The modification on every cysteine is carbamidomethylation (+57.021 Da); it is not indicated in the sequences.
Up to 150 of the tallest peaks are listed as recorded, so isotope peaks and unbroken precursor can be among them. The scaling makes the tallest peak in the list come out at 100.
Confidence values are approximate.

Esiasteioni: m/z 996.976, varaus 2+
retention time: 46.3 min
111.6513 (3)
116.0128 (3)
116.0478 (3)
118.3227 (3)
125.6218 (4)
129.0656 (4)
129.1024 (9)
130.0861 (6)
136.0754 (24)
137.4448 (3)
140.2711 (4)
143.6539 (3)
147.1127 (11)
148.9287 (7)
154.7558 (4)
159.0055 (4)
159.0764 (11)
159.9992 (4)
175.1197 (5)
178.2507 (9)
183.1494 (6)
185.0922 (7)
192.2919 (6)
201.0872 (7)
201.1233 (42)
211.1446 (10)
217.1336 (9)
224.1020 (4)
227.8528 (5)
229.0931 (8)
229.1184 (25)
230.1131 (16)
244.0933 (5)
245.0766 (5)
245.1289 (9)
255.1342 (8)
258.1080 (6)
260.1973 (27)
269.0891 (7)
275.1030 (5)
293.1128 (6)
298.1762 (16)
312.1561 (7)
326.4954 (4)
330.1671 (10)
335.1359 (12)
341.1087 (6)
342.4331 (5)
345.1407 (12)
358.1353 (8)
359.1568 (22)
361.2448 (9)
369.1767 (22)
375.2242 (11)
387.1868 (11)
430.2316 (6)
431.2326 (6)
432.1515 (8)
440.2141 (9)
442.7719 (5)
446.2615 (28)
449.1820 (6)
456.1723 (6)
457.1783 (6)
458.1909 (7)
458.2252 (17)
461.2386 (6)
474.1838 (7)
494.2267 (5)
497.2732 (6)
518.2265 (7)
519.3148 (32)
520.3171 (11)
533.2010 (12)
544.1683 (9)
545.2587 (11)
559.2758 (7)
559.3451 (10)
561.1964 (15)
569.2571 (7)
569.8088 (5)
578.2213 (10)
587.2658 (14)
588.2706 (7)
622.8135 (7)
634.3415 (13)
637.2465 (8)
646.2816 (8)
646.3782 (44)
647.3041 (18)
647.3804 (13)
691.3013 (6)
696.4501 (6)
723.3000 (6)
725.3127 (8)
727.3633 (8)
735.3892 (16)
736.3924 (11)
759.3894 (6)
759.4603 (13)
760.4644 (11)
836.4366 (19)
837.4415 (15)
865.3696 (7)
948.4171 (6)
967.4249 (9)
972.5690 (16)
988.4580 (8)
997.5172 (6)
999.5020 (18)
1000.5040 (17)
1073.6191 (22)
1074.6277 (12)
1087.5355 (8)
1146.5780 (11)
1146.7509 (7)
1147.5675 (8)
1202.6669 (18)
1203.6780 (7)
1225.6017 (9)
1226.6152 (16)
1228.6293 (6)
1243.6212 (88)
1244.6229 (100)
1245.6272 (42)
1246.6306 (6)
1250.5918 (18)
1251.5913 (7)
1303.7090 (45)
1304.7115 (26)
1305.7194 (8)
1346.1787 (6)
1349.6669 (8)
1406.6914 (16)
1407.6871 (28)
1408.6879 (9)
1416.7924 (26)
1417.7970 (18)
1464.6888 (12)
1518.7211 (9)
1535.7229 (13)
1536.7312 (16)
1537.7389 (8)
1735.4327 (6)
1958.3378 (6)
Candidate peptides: {"DITGAEYPFYTTDGTTLK": "very strong, 99%"}
Modifications: none
Chemical formula: C90H133N19O32
Explained intensity: 45%
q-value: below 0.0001
Protein: Triosephosphate isomerase (tpiA, A0A2M8TS90)
Protein positions: 324-341
Precursor neutral mass: 1991.937 Da
Residues whose order the peaks leave open: D1-I2, G14-T15
Peak assignments:
  129.1024 y1-H2O+
  130.0861 y1-NH3+
  136.0754 Imm-Y
  147.1127 y1+
  201.1233 a2+
  229.1184 b2+
  230.1131 int(TGA)
  258.1080 int(GAE)
  260.1973 y2+
  312.1561 b3-H2O+
  330.1671 b3+
  359.1568 int(TGAE)
  361.2448 y3+
  369.1767 b4-H2O+
  387.1868 b4+
  430.2316 a5+
  440.2141 b5-H2O+
  458.2252 b5+
  519.3148 y5+
  520.3171 y5+ M+1
  559.2758 a6+
  569.2571 b6-H2O+
  587.2658 b6+
  588.2706 b6+ M+1
  634.3415 y6+
  725.3127 int(PFYTTD)
  735.3892 y7+
  736.3924 y7+ M+1
  836.4366 y8+
  837.4415 y8+ M+1
  988.4580 prec-NH3++
  999.5020 y9+
  1000.5040 y9+ M+1
  1146.5780 y10+
  1225.6017 y11-H2O+
  1243.6212 y11+
  1244.6229 y11+ M+1
  1245.6272 y11+ M+2
  1246.6306 y11+ M+3
  1406.6914 y12+
  1535.7229 y13+
  1536.7312 y13+ M+1
  1537.7389 y13+ M+2

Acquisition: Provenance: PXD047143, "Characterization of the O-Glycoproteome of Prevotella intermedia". Organism(s): Prevotella intermedia ATCC 25611 = DSM 20706. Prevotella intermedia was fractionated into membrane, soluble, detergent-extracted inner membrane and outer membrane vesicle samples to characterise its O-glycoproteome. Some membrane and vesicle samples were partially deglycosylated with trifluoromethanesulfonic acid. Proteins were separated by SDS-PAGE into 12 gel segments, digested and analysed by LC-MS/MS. The sample: strain: ATCC 25611. Protein digestion was performed with trypsin. The spectra were recorded on Orbitrap Fusion Lumos.